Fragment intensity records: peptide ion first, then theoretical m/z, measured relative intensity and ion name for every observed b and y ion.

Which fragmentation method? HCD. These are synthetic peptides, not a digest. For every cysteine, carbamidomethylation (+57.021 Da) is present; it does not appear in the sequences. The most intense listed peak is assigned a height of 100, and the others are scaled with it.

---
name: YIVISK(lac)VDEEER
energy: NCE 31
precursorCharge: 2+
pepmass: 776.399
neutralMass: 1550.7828
peak_mz: [175.119, 277.155, 304.162, 376.223, 433.204, 532.249, 560.300, 562.247, 588.791, 624.822, 638.325, 677.274, 689.343, 694.867, 875.524, 976.458, 990.551, 1063.490, 1119.593, 1176.574, 1275.643, 1388.727]
rel: [30.1, 100.0, 9.3, 48.3, 17.1, 3.9, 1.6, 15.2, 0.7, 0.5, 3.3, 34.9, 5.0, 1.2, 0.3, 13.0, 3.3, 67.2, 0.4, 46.9, 33.3, 1.7]
label: ["y1", "b2", "y2", "b3", "y3", "y8²⁺", "b9²⁺", "y4", "y9²⁺", "b10²⁺", "y10²⁺", "y5", "b11²⁺", "y11²⁺", "b7", "y7", "b8", "y8", "b9", "y9", "y10", "y11"]

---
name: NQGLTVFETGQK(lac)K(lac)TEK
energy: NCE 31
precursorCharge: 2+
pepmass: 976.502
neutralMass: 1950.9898
peak_mz: [147.113, 243.109, 276.155, 300.130, 377.203, 413.214, 514.262, 532.285, 577.319, 613.330, 670.341, 688.346, 760.399, 777.435, 889.441, 903.449, 905.494, 919.481, 962.515, 990.489, 1047.510, 1063.563, 1192.606, 1339.674, 1375.685, 1438.742, 1539.790, 1575.801, 1652.874, 1709.896]
rel: [19.0, 100.0, 10.2, 100.0, 25.5, 18.7, 15.6, 2.5, 31.4, 9.3, 12.9, 6.9, 3.9, 19.6, 4.0, 6.9, 4.6, 1.5, 36.8, 0.6, 0.4, 38.3, 43.3, 74.3, 0.4, 10.0, 33.6, 0.3, 2.7, 2.1]
label: ["y1", "b2", "y2", "b3", "y3", "b4", "b5", "y8²⁺", "y4", "b6", "y10²⁺", "b12²⁺", "b7", "y5", "b8", "b15²⁺", "y6", "y15²⁺", "y7", "b9", "b10", "y8", "y9", "y10", "b12", "y11", "y12", "b13", "y13", "y14"]

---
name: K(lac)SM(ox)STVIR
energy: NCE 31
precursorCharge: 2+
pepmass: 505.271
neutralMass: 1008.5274
peak_mz: [175.119, 288.155, 288.203, 387.271, 405.213, 435.191, 488.319, 522.223, 575.351, 623.271, 722.339, 722.387, 809.419, 835.423]
rel: [74.8, 69.2, 21.4, 15.4, 0.9, 10.2, 16.7, 1.6, 59.1, 0.7, 3.8, 78.0, 100.0, 0.8]
label: ["y1", "b2", "y2", "y3", "y7²⁺", "b3", "y4", "b4", "y5", "b5", "b6", "y6", "y7", "b7"]

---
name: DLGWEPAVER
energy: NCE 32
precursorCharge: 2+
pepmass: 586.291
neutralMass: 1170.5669
peak_mz: [175.119, 229.118, 286.164, 304.162, 403.230, 443.725, 472.219, 474.267, 571.320, 601.262, 700.362, 886.442, 943.463, 1056.547]
rel: [41.9, 24.8, 24.0, 6.7, 5.3, 0.9, 4.9, 4.0, 100.0, 1.5, 42.7, 12.0, 43.6, 1.3]
label: ["y1", "b2", "y5²⁺", "y2", "y3", "y7²⁺", "b4", "y4", "y5", "b5", "y6", "y7", "y8", "y9"]

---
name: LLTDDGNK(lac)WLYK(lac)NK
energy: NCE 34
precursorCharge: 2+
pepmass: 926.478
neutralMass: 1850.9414
peak_mz: [147.113, 227.175, 261.156, 328.223, 461.272, 558.272, 558.277, 624.335, 737.419, 923.499, 1123.615, 1294.679, 1409.706, 1524.733, 1625.781]
rel: [15.5, 53.7, 81.2, 6.8, 91.4, 6.8, 6.8, 100.0, 62.4, 56.9, 20.8, 17.0, 14.8, 7.4, 14.4]
label: ["y1", "b2", "y2", "b3", "y3", "b9²⁺", "b5", "y4", "y5", "y6", "y7", "y9", "y10", "y11", "y12"]

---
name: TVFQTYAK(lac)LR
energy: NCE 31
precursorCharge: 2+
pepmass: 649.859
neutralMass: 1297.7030
peak_mz: [175.119, 201.123, 288.203, 348.192, 476.250, 488.319, 506.261, 559.356, 722.420, 823.467, 951.526, 1098.594]
rel: [46.3, 100.0, 11.8, 2.7, 7.2, 2.6, 0.8, 19.0, 39.0, 50.2, 27.3, 31.3]
label: ["y1", "b2", "y2", "b3", "b4", "y3", "b8²⁺", "y4", "y5", "y6", "y7", "y8"]

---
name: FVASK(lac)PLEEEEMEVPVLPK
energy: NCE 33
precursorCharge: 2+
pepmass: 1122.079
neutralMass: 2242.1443
peak_mz: [147.113, 244.166, 247.144, 318.181, 357.250, 405.213, 553.371, 605.329, 652.439, 781.482, 819.918, 912.522, 919.976, 1041.565, 1170.608, 1202.594, 1299.650, 1541.777, 1638.829]
rel: [13.4, 75.4, 53.2, 24.5, 23.0, 11.0, 100.0, 5.8, 14.8, 4.0, 4.8, 9.4, 6.4, 5.9, 9.0, 4.9, 7.7, 4.5, 43.0]
label: ["y1", "y2", "b2", "b3", "y3", "b4", "y5", "b5", "y6", "y7", "y14²⁺", "y8", "y15²⁺", "y9", "y10", "b10", "y11", "y13", "y14"]

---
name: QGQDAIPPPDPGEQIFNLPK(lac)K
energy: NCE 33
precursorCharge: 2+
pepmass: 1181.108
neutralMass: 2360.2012
peak_mz: [147.113, 186.087, 314.146, 347.229, 429.173, 444.282, 500.210, 557.366, 613.294, 671.409, 818.477, 826.438, 874.965, 931.561, 1117.079, 1342.737, 1651.869, 1690.807, 1748.922]
rel: [48.3, 40.7, 24.1, 10.7, 19.8, 84.2, 47.0, 11.1, 23.9, 14.6, 9.5, 21.9, 21.3, 10.8, 13.7, 100.0, 10.4, 62.2, 40.9]
label: ["y1", "b2", "b3", "y2", "b4", "y3", "b5", "y4", "b6", "y5", "y6", "y14²⁺", "y15²⁺", "y7", "y20²⁺", "y11", "y14", "b16", "y15"]

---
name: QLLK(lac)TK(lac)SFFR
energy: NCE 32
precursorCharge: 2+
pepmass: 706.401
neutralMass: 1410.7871
peak_mz: [175.119, 242.150, 322.187, 355.234, 429.229, 469.256, 472.277, 529.287, 545.811, 556.288, 585.830, 642.372, 656.398, 756.404, 857.452, 943.546, 1057.568, 1170.652, 1283.736]
rel: [55.7, 48.5, 37.3, 27.5, 9.8, 15.9, 1.4, 5.2, 1.9, 49.6, 8.6, 7.6, 4.9, 41.8, 100.0, 1.1, 76.5, 74.1, 4.8]
label: ["y1", "b2", "y2", "b3", "y6²⁺", "y3", "b7²⁺", "y7²⁺", "b8²⁺", "y4", "y8²⁺", "y9²⁺", "b5", "y5", "y6", "b7", "y7", "y8", "y9"]

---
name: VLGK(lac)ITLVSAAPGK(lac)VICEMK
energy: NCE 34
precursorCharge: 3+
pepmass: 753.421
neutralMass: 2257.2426
peak_mz: [147.113, 213.160, 270.181, 278.153, 342.718, 399.260, 407.196, 448.794, 470.297, 492.310, 583.381, 684.429, 797.513, 896.582, 1036.517]
rel: [46.8, 50.9, 6.3, 42.0, 7.5, 12.1, 13.3, 12.5, 49.8, 10.5, 41.6, 62.9, 100.0, 22.4, 32.3]
label: ["y1", "b2", "b3", "y2", "b6²⁺", "b7²⁺", "y3", "b8²⁺", "b4", "b9²⁺", "b5", "b6", "b7", "b8", "y8"]